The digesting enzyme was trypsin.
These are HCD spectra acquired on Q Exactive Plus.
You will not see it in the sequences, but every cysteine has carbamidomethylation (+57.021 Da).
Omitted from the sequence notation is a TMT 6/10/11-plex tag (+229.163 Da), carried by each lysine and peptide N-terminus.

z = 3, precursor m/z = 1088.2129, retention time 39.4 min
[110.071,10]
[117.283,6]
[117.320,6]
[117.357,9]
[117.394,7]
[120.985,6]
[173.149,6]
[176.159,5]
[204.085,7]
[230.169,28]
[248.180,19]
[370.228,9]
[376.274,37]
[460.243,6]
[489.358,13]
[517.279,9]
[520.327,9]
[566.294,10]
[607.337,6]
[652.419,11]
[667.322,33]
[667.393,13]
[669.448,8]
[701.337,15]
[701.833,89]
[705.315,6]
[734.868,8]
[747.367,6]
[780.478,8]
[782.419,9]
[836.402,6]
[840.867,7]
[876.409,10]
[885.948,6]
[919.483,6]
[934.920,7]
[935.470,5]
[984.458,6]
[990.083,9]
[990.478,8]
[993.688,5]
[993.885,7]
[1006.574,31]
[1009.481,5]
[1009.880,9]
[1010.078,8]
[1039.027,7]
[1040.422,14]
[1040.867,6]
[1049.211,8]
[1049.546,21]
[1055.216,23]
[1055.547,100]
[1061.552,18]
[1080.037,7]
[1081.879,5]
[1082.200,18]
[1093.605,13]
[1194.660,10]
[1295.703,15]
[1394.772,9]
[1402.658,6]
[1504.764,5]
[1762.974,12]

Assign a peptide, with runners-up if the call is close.
* GTETEEVRSDS(+79.97)PTAVVTTSPEQYIK, 0.99

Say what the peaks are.
376.274 is y1 | 489.358 is y2 | 652.419 is y3 | 780.478 is y4 | 1006.574 is y6 | 1093.605 is y7 | 1194.660 is y8 | 1295.703 is y9 | 1394.772 is y10 | 1762.974 is y14 | 517.279 is b3 | 747.367 is b5 | 876.409 is b6 | 566.294 is b8^2+ | 667.322 is b10^2+ | 934.920 is b15^2+ | 984.458 is b16^2+ | 370.228 is b2-18 | 1402.658 is b11-98 | 701.833 is b11-98^2+ | 840.867 is b13-18^2+ | 836.402 is b14-98^2+ | 935.470 is b16-98^2+ | 1080.037 is b19-98^2+ | 1055.547 is parent-98^3+ | 1082.200 is parent-18^3+ | 230.169 is tag ion

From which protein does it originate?
Eukaryotic translation initiation factor 4E family member 1c (eif4e1c, B8A6A1), residues 25 to 49.

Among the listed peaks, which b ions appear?
b3, b5, b6, b8, b10, b15 and b16.

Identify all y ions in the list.
y1, y2, y3, y4, y6, y7, y8, y9, y10 and y14.